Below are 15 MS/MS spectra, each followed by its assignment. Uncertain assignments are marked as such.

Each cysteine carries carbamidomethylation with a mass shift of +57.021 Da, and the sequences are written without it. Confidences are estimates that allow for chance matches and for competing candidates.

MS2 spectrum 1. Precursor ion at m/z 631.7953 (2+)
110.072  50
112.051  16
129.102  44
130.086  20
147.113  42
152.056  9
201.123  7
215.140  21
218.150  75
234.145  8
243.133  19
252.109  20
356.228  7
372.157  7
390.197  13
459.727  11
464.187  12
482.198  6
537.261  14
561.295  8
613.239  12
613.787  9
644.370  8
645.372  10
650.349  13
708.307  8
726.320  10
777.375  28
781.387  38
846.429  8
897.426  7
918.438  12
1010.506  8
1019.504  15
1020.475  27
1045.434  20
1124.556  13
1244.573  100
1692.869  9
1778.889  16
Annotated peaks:
* 147.113 = y1
* 218.150 = y2
* 390.197 = y4
* 537.261 = y5
* 650.349 = y6
* 781.387 = y7
* 918.438 = y8
* 459.727 = y8^2+
* 1019.504 = y9
* 482.198 = b4
* 613.239 = b5
* 726.320 = b6
* 1045.434 = b9
* 129.102 = y1-H2O
* 130.086 = y1-NH3
* 201.123 = y2-NH3
* 464.187 = b4-H2O
* 708.307 = b6-H2O
* 110.072 = immonium H
Call: ENTHMLFGDAK
Probability correct: 0.99
Modified residues: none
Calculated mass: 1261.5761 Da
Protein match: NAD(P) transhydrogenase subunit beta (pntB, P0AB69)
Position in protein: 442-452
Observed mass: 1261.576 Da

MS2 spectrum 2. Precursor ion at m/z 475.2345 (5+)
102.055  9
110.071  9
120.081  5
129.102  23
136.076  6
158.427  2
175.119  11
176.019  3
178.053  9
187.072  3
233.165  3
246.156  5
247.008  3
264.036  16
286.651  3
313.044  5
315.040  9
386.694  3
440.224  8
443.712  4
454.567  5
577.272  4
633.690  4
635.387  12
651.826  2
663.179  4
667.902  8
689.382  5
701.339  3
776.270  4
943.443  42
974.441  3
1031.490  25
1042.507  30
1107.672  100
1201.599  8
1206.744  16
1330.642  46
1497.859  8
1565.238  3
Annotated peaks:
* 175.119 = y1
* 286.651 = y4^2+
* 701.339 = y5
* 386.694 = y6^2+
* 443.712 = y7^2+
* 943.443 = y8
* 1042.507 = y9
* 1031.490 = b9
* 1201.599 = b11
* 1330.642 = b12
* 577.272 = y10-H2O^2+
* 102.055 = immonium E
* 110.071 = immonium H
Call: KVEADCRATLGEVGNAEHM[+15.9949]LR
Probability correct: 0.90
Modified residues: oxidation on M19
Calculated mass: 2371.1373 Da
Protein match: Large ribosomal subunit protein uL2 (rplB, P60424)
Position in protein: 183-203
Observed mass: 2371.136 Da

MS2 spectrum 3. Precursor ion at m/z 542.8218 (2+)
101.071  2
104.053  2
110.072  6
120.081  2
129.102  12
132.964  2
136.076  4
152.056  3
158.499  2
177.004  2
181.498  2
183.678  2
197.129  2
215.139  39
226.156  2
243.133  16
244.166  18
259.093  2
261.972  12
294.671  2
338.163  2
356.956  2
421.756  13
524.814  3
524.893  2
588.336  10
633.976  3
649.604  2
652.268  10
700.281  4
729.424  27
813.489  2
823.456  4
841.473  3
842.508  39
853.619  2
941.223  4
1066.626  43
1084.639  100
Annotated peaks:
* 244.166 = y2
* 729.424 = y6
* 842.508 = y7
* 421.756 = y7^2+
* 243.133 = b2
* 841.473 = b7
* 129.102 = y1-H2O
* 226.156 = y2-H2O
* 823.456 = b7-H2O
* 215.139 = a2
* 1084.639 = parent
Call: EILSLREPK
Probability correct: 0.90
Modified residues: none
Calculated mass: 1083.6288 Da
Protein match: Hypoxanthine phosphoribosyltransferase (hpt, P0A9M2)
Position in protein: 113-121
Observed mass: 1083.629 Da

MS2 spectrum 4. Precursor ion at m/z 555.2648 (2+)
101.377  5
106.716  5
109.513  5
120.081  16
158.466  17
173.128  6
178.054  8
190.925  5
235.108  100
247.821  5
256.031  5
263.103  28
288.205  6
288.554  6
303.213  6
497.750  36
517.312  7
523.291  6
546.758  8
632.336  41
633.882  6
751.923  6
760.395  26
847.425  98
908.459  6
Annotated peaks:
* 303.213 = y2
* 517.312 = y4
* 632.336 = y5
* 760.395 = y6
* 847.425 = y7
* 497.750 = y8^2+
* 263.103 = b2
* 235.108 = a2
* 120.081 = immonium F
Call: DFSQDVDRK
Probability correct: 0.99
Modified residues: none
Calculated mass: 1108.5149 Da
Protein match: Phosphoethanolamine transferase EptC (eptC, P0CB39)
Position in protein: 506-514
Observed mass: 1108.515 Da

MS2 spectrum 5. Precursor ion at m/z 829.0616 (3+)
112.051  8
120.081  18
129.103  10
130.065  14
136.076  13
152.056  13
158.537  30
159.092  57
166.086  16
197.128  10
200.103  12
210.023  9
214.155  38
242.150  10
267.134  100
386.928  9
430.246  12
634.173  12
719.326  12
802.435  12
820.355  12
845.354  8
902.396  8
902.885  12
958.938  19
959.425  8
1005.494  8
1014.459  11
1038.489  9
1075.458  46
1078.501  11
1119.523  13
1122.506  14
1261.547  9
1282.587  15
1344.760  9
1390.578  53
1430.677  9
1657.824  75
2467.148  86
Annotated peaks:
* 802.435 = y6
* 1119.523 = y9
* 1282.587 = y10
* 902.396 = y14^2+
* 958.938 = y15^2+
* 1122.506 = y18^2+
* 242.150 = b2
* 1014.459 = y16-NH3^2+
* 1038.489 = b9-H2O
* 214.155 = a2
* 120.081 = immonium F
* 136.076 = immonium Y
Call: QLAQQLNMEFYDSDQEIEKR
Probability correct: 0.90
Modified residues: none
Calculated mass: 2484.1591 Da
Protein match: Shikimate kinase 1 (aroK, P0A6D9)
Position in protein: 23-42
Observed mass: 2484.163 Da

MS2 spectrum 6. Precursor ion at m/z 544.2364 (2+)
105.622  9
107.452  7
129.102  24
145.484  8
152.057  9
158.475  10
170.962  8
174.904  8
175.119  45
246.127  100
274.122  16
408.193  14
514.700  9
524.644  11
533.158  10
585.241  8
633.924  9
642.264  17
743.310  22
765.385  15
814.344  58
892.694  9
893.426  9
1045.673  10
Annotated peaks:
* 175.119 = y1
* 585.241 = y4
* 642.264 = y5
* 743.310 = y6
* 814.344 = y7
* 274.122 = b2
* 246.127 = a2
Call: CLATGYSCR
Probability correct: 0.99
Modified residues: only the fixed ones
Calculated mass: 1086.4587 Da
Protein match: D-2-hydroxyglutarate dehydrogenase (ydiJ, P77748)
Position in protein: 987-995
Observed mass: 1086.458 Da

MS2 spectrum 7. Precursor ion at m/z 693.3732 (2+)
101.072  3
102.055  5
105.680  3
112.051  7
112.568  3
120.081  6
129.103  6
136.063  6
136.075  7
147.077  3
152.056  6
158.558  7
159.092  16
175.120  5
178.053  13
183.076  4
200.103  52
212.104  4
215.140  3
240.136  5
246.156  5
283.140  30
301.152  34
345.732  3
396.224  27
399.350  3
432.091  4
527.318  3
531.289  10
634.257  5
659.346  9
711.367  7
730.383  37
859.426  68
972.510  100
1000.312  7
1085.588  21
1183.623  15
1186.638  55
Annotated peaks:
* 175.120 = y1
* 246.156 = y2
* 531.289 = y5
* 659.346 = y6
* 730.383 = y7
* 859.426 = y8
* 972.510 = y9
* 1085.588 = y10
* 1186.638 = y11
* 200.103 = b2
* 301.152 = b3
* 527.318 = b5
* 183.076 = b2-NH3
* 283.140 = b3-H2O
* 396.224 = b4-H2O
* 215.140 = internal TI
* 101.072 = immonium Q
* 102.055 = immonium E
Call: AQTILEAQGEVAR
Probability correct: 0.99
Modified residues: none
Calculated mass: 1384.7310 Da
Protein match: Protein HflK (hflK, P0ABC8)
Position in protein: 295-307
Observed mass: 1384.732 Da

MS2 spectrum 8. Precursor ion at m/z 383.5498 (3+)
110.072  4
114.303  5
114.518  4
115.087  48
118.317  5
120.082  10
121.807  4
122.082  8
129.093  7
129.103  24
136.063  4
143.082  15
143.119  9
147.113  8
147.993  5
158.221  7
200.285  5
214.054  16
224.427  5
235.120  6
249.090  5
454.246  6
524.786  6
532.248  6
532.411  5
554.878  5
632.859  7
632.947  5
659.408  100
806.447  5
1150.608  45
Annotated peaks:
* 147.113 = y1
* 659.408 = y6
* 806.447 = y7
* 454.246 = y8^2+
* 143.082 = b2
* 129.103 = y1-H2O
* 115.087 = a2
* 249.090 = internal TM[+15.9949]
Call: AAVTM[+15.9949]PSSKLK
Probability correct: 0.99
Modified residues: oxidation on M5
Calculated mass: 1147.6271 Da
Protein match: Small ribosomal subunit protein uS8 (rpsH, P0A7W9)
Position in protein: 23-33
Observed mass: 1147.628 Da

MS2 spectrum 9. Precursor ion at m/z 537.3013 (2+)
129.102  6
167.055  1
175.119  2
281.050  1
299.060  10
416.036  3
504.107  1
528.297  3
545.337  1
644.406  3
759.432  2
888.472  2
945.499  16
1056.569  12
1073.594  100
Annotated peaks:
* 175.119 = y1
* 545.337 = y4
* 644.406 = y5
* 759.432 = y6
* 888.472 = y7
* 945.499 = y8
* 528.297 = parent-H2O^2+
* 1073.594 = parent
Call: KGEDVEKLR
Probability correct: 0.99
Modified residues: none
Calculated mass: 1072.5877 Da
Protein match: Small ribosomal subunit protein uS3 (rpsC, P0A7V5)
Position in protein: 80-88
Observed mass: 1072.588 Da

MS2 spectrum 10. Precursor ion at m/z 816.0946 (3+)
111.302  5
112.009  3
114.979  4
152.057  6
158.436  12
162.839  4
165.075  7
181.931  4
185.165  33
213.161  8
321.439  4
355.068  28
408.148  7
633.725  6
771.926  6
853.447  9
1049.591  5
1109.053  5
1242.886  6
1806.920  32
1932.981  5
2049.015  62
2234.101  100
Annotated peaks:
* 771.926 = y14^2+
* 853.447 = y15^2+
* 1806.920 = y16
* 2049.015 = y18
* 2234.101 = y20
* 213.161 = b2
* 1109.053 = y20-NH3^2+
* 185.165 = a2
Call: LVGQNQTYTVQEGDKNLQAIAR
Probability correct: 0.60
Observed mass: 2445.262 Da

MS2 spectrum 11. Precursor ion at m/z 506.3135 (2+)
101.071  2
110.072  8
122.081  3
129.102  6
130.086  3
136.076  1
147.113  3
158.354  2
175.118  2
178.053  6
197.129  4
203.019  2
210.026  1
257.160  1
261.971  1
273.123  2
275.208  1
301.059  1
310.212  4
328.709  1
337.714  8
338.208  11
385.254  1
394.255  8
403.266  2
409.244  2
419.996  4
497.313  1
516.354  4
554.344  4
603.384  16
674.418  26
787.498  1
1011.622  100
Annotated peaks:
* 147.113 = y1
* 275.208 = y2
* 403.266 = y3
* 516.354 = y4
* 603.384 = y5
* 674.418 = y6
* 337.714 = y6^2+
* 787.498 = y7
* 394.255 = y7^2+
* 338.208 = b3
* 409.244 = b4
* 129.102 = y1-H2O
* 130.086 = y1-NH3
* 328.709 = y6-H2O^2+
* 385.254 = y7-H2O^2+
* 197.129 = a2
* 310.212 = a3
* 497.313 = parent-H2O^2+
* 1011.622 = parent
* 257.160 = internal QK
* 101.071 = immonium Q
Call: [-17.0265]-QLIASLQKK
Probability correct: 0.99
Modified residues: cyclisation to pyroglutamate on the N-terminus
Calculated mass: 1010.6124 Da
Protein match: Malate:quinone oxidoreductase (mqo, Q8XE45)
Position in protein: 214-222
Observed mass: 1010.612 Da

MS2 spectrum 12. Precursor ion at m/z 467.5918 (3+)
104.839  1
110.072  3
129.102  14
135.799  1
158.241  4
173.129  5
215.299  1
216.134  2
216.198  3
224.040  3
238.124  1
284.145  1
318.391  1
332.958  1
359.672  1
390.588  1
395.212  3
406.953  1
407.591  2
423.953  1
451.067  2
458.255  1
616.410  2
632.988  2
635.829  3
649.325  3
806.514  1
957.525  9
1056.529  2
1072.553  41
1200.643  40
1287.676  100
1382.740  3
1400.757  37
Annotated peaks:
* 957.525 = y7
* 1072.553 = y8
* 1200.643 = y9
* 1287.676 = y10
* 635.829 = y10-NH3^2+
* 173.129 = a2
* 1400.757 = parent
* 216.134 = internal SK
Call: LSKDEQLQQRR
Probability correct: 0.80
Observed mass: 1399.754 Da

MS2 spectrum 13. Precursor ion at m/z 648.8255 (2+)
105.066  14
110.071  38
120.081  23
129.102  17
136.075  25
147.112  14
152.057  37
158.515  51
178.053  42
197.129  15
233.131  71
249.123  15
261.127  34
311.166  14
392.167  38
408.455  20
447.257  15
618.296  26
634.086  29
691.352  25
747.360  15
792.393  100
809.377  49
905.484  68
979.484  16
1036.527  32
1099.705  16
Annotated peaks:
* 691.352 = y6
* 792.393 = y7
* 905.484 = y8
* 1036.527 = y9
* 261.127 = b2
* 392.167 = b3
* 197.129 = b2-CH4SO
* 233.131 = a2
* 120.081 = immonium F
Call: M[+15.9949]LMITSFANPR
Probability correct: 0.90
Modified residues: oxidation on M1
Calculated mass: 1295.6366 Da
Protein match: Rhomboid protease GlpG (glpG, Q8X6Z6)
Position in protein: 1-11
Observed mass: 1295.636 Da

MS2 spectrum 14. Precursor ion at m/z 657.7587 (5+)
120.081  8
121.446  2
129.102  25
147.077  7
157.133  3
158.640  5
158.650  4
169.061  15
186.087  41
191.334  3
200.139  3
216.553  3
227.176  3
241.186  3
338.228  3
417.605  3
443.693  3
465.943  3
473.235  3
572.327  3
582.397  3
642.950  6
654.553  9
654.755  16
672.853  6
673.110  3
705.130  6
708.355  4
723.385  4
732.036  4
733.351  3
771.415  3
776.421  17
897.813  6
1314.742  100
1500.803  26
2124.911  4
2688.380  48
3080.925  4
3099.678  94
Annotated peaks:
* 2688.380 = y24
* 1500.803 = y27^2+
* 3099.678 = y28
* 186.087 = b2
* 169.061 = b2-NH3
* 200.139 = internal AK
* 227.176 = internal IL
* 120.081 = immonium F
Call: GQVLAKPGTIKPHTKFESEVYILSKDEGGR
Probability correct: 0.60
Observed mass: 3283.757 Da

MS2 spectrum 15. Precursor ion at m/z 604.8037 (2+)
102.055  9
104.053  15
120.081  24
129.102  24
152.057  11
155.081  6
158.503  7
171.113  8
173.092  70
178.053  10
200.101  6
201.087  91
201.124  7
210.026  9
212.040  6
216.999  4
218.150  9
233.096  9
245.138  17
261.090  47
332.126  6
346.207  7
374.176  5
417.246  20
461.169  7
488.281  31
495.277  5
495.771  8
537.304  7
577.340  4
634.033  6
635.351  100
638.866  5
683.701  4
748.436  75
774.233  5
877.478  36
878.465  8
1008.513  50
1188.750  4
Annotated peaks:
* 218.150 = y2
* 346.207 = y3
* 417.246 = y4
* 488.281 = y5
* 635.351 = y6
* 748.436 = y7
* 877.478 = y8
* 1008.513 = y9
* 201.087 = b2
* 332.126 = b3
* 461.169 = b4
* 129.102 = y1-H2O
* 201.124 = y2-NH3
* 173.092 = a2
* 200.101 = internal AQ
* 233.096 = internal EM-CO
* 261.090 = internal EM
* 374.176 = internal MEL
* 102.055 = immonium E
* 104.053 = immonium M
* 120.081 = immonium F
Call: AEMELFAAQAK
Probability correct: 0.99
Modified residues: none
Calculated mass: 1207.5907 Da
Protein match: NAD(P) transhydrogenase subunit alpha (pntA, P07001)
Position in protein: 237-247
Observed mass: 1207.593 Da

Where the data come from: The sample material stems from Escherichia coli. The study asks which proteins localize E. coli mRNAs to the cell poles. Polar transcripts tagged with MS2 binding sites, or an untagged binding-site control, were expressed in a minicell-producing strain. Proteins bound to MS2-GFP were pulled down from purified minicells with anti-GFP and identified by LC-MS/MS. Peptides were generated by digestion with trypsin. Tandem mass spectra were obtained on Q Exactive Plus. Processing: isotope clusters collapsed and converted to charge 1; other peaks left as measured.